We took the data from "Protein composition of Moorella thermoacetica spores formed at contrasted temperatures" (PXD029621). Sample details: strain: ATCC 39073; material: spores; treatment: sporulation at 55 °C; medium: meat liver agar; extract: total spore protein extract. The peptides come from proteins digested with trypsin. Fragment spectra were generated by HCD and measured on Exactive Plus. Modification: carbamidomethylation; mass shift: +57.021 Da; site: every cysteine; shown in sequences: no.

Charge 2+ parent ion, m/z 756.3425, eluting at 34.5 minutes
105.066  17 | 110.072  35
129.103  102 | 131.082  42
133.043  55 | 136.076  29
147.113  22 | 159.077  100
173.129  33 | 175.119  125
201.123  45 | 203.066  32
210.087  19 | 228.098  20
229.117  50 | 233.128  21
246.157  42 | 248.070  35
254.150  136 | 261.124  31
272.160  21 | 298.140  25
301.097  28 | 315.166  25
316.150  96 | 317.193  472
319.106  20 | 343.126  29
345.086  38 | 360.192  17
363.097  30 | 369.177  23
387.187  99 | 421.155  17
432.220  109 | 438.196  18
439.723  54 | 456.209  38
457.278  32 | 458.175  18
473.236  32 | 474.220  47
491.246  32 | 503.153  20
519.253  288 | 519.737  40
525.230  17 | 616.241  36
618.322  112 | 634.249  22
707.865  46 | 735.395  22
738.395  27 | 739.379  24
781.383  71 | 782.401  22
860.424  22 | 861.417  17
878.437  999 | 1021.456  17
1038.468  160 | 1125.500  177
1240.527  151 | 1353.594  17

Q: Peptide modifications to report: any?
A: Negative.

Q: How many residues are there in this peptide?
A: 14 residues long.

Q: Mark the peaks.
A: 175.119: y_1 +R, 246.157: y_2 +A, 317.193: y_3 +A, 432.220: y_4 +D, 519.253: y_5 +S, 618.322: y_6 +V, 781.383: y_7 +Y, 878.437: y_8 +P, 439.723: y_8++, 1038.468: y_9 +C, 519.737: y_9++, 1125.500: y_10 +S, 1240.527: y_11 +D, 159.077: b_2 +AS, 272.160: b_3 +L, 387.187: b_4 +D, 474.220: b_5 +S, 634.249: b_6 +C, 860.424: y_8-H2O, 861.417: y_8-NH3, 254.150: b_3-H2O, 369.177: b_4-H2O, 456.209: b_5-H2O, 616.241: b_6-H2O, 131.082: a_2, 173.129: internal-SL-CO, 201.123: internal-SL, 203.066: internal-DS, 229.117: internal-LD, 233.128: internal-PY-CO, 248.070: internal-SC, 261.124: internal-PY, 298.140: internal-SLD-H2O, 316.150: internal-SLD, 345.086: internal-DSC-H2O, 360.192: internal-PYV, 363.097: internal-DSC, 421.155: internal-CPY, 133.043: C(cam) immonium, 136.076: Y immonium

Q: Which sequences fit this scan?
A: ASLDSCPYVSDAAR (prob. 99%)

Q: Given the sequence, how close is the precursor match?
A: The theoretical m/z is 756.3434, which gives an error of -1.2 ppm.

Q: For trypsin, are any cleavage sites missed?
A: No, none.

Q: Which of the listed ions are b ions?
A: b2, b3, b4, b5 and b6.

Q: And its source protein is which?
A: Corrinoid/iron-sulfur protein large subunit (acsC, Q07340), residues 37 to 50; the same sequence is also encoded elsewhere (other genes: 1).